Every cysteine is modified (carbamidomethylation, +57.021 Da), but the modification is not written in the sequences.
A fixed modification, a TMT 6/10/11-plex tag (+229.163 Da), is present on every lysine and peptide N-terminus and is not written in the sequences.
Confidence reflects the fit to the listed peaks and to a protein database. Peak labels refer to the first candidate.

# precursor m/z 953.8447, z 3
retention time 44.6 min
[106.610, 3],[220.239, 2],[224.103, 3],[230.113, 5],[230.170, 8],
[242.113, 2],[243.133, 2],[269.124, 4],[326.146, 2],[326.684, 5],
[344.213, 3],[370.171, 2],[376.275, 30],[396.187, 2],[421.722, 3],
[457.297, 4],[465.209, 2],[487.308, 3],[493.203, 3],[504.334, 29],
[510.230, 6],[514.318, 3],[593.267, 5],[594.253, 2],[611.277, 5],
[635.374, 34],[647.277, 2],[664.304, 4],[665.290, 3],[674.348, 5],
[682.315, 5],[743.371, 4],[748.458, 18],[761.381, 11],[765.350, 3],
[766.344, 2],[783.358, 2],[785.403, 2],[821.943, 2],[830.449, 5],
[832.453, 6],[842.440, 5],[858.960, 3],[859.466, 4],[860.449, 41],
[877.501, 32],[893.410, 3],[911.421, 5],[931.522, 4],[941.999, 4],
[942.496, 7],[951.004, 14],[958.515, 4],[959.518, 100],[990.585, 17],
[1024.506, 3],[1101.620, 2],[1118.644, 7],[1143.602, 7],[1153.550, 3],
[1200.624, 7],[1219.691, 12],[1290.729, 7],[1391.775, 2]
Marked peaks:
| m/z | ion |
|---|---|
| 376.275 | y(1) |
| 504.334 | y(2) |
| 635.374 | y(3) |
| 748.458 | y(4) |
| 877.501 | y(5) |
| 990.585 | y(6) |
| 1118.644 | y(7) |
| 1219.691 | y(8) |
| 1290.729 | y(9) |
| 1391.775 | y(10) |
| 830.449 | y(13) 2+ |
| 858.960 | y(14) 2+ |
| 951.004 | y(16) 2+ |
| 344.213 | b(1) |
| 457.297 | b(2) |
| 514.318 | b(3) |
| 674.348 | b(4) |
| 761.381 | b(5) |
| 860.449 | b(6) |
| 959.518 | b(7) |
| 1143.602 | b(9) |
| 1200.624 | b(10) |
| 487.308 | y(2)-NH3 |
| 1101.620 | y(7)-NH3 |
| 821.943 | y(13)-NH3 2+ |
| 941.999 | y(16)-H2O 2+ |
| 743.371 | b(5)-H2O |
| 842.440 | b(6)-H2O |
| 942.496 | b(7)-NH3 |
| 832.453 | a(6) |
| 931.522 | a(7) |
| 224.103 | internal PSG-H2O |
| 230.113 | internal TQ |
| 242.113 | internal PSG |
| 243.133 | internal IE |
| 269.124 | internal PGN |
| 326.146 | internal GPGN |
| 370.171 | internal PGNT |
| 396.187 | internal PSGPG |
| 510.230 | internal PSGPGN |
| 230.170 | cleaved tag |
| 859.466 | y(14) 2+ iso1 |
Likeliest peptide: NLGCSVVPSGPGNTATQIEIMQK, probability 0.99
Molecular formula: C116[13C]8H209N31[15N]2O39S2; Calculated monoisotopic mass: 2858.5036 Da; Mass error: +3.0 ppm; Matched intensity: 87%; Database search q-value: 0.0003; Protein match: Phenylacetate--CoA ligase (DQK91_10110, A0A6P1ZHX6); Location: 155-177; Protein's organism: Oceanidesulfovibrio marinus; Precursor neutral mass: 2858.512 Da

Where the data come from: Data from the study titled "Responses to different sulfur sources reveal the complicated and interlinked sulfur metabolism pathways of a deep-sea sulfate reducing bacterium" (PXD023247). The sample analysed here came from Oceanidesulfovibrio marinus. Proteins were subjected to digestion with trypsin. Acquisition: HCD on Q Exactive Plus.